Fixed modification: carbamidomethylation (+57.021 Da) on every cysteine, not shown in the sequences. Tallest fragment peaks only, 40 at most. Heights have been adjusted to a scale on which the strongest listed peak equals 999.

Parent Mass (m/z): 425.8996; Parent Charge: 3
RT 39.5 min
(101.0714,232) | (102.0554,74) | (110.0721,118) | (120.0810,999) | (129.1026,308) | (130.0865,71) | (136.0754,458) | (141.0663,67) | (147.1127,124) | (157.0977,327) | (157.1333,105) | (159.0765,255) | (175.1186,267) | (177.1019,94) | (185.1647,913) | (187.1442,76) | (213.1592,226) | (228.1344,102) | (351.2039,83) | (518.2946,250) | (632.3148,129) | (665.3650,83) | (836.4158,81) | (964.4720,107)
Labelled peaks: 147.1127 -> y1+, 351.2039 -> y3+, 632.3148 -> y6+, 836.4158 -> y8+, 964.4720 -> y10+, 213.1592 -> b2+, 129.1026 -> y1-H2O+, 130.0865 -> y1-NH3+, 185.1647 -> a2+, 157.0977 -> internal VG, 228.1344 -> internal VGA, 110.0721 -> Imm-H, 120.0810 -> Imm-F
Rank 1: IVVGAGFSGHGFK (99%)
Mods: none
Monoisotopic mass: 1274.6772 Da
Mass error: -0.1 ppm
Intensity explained: 65%
Bonds covered: 6 of 12
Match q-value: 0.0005
Measured neutral mass: 1274.677 Da
Order taken from the database: I1-V2, G4-A5, G6-F7, S8-H10, G11-F12

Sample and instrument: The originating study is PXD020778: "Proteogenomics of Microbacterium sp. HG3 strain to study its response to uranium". The sample originates from Microbacterium sp. The protein sample was treated with trypsin for digestion. The measurements were made on Q Exactive HF.